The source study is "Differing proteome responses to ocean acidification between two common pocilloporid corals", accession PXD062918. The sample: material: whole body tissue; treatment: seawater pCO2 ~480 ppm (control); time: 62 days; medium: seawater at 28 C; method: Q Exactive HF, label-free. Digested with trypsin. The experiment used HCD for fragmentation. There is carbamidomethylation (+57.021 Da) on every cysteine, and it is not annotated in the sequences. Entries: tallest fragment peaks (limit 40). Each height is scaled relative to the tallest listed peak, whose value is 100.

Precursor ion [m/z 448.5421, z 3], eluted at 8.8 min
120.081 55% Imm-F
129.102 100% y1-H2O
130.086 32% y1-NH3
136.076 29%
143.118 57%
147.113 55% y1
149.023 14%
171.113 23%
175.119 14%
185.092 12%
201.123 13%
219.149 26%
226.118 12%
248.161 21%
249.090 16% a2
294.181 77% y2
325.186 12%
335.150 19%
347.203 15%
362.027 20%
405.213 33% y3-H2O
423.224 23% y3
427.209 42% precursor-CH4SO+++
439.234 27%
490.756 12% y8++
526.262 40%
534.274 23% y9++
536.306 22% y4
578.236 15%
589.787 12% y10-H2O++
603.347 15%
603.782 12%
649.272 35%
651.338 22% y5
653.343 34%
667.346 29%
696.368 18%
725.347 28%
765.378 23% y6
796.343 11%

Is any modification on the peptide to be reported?
Yes (oxidation on M1).

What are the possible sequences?
M[Oxidation]ESSKNDLEFK
Confidence: 0.99